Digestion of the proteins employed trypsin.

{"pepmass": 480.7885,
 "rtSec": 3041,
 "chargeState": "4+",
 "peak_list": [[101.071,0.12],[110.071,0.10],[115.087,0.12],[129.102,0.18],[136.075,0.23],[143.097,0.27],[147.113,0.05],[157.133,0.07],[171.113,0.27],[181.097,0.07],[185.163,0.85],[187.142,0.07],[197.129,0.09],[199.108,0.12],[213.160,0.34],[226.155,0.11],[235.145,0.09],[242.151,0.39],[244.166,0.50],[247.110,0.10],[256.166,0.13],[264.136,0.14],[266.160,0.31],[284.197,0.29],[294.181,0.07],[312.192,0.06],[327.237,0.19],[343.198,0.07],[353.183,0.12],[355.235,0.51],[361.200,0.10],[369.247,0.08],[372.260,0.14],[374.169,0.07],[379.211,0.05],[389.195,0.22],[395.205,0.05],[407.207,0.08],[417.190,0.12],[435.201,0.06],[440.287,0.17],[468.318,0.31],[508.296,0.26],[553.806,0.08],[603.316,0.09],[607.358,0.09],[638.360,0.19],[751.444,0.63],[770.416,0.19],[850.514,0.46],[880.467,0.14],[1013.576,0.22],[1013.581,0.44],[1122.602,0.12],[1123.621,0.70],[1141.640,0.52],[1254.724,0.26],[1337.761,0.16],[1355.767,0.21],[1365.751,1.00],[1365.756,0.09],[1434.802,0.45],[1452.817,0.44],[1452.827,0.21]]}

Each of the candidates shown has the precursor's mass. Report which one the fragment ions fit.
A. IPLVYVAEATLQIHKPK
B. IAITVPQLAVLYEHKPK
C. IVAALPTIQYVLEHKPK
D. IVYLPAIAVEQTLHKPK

Answer: C (IVAALPTIQYVLEHKPK). How many b and y ions match? 3 for A, 5 for B, 15 for C and 4 for D.

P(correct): 99%
Fragment assignments: 101.071 immonium Q, 110.071 immonium H, 129.102 y1-H2O+, 136.075 immonium Y, 147.113 y1+, 171.113 int VA, 181.097 int PT-H2O, 185.163 a2+, 199.108 int PT, 213.160 b2+, 226.155 y2-H2O+, 242.151 int IQ, 244.166 y2+, 256.166 int AAL, 266.160 int HK, 284.197 b3+, 294.181 int LPT-H2O, 312.192 int LPT, 327.237 a4+, 343.198 int TIQ, 355.235 b4+, 372.260 y3+, 395.205 int EHK, 468.318 b5+, 603.316 int PTIQY, 638.360 y5+, 751.444 y6+, 850.514 y7+, 1013.576 y8+, 1123.621 y9-H2O+, 1141.640 y9+, 1254.724 y10+, 1337.761 y11-H2O+, 1355.767 y11+, 1434.802 y12-H2O+, 1452.817 y12+